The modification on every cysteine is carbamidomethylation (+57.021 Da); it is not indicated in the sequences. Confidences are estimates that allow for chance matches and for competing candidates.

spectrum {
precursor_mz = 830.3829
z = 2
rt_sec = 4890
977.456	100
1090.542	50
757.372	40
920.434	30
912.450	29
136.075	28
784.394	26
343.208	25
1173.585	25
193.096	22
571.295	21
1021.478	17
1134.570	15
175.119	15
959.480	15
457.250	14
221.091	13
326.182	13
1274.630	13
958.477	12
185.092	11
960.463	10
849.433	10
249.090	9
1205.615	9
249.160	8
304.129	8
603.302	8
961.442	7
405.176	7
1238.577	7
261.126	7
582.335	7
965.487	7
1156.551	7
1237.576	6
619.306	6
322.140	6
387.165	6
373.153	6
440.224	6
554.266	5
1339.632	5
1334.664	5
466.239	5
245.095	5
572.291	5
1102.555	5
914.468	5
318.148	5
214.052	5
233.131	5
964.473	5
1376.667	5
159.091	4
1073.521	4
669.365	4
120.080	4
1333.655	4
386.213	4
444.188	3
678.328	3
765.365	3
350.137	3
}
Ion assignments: {"y1": 175.12, "y3": 343.21, "y4": 457.25, "y5": 571.30, "y6": 757.37, "y7": 920.43, "y8": 977.46, "y9": 1090.54, "y10": 1237.58, "b2": 221.09, "b3": 322.14, "y3-NH3": 326.18, "y4-NH3": 440.22, "y5-NH3": 554.27, "y9-NH3": 1073.52, "y11-CH4SO": 1274.63, "b3-H2O": 304.13, "b4-H2O": 405.18, "b6-CH4SO": 619.31, "a2": 193.10, "int. M[Oxidation]L-CO": 233.13, "int. TM[Oxidation]": 249.09, "int. M[Oxidation]L": 261.13, "int. M[Oxidation]LG": 318.15, "int. TTM[Oxidation]": 350.14, "imm Y": 136.08, "imm W": 159.09, "y10 iso1": 1238.58}
Sequence: GYTTM[Oxidation]LGYWNNPAR (99%)
Mods: oxidation on M5; Precursor error: +0.1 ppm; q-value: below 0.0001; Stretches of unproven order: G1-Y2, P12-A13

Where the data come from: Origin (species): Mytilus edulis. Conditions of this sample: material: digestive gland mitochondria; extract: phosphoprotein enrichment; treatment: hypoxia-reoxygenation (10 min anoxia, 15 min reoxygenation). Enzyme: trypsin. Spectrometer: Q Exactive.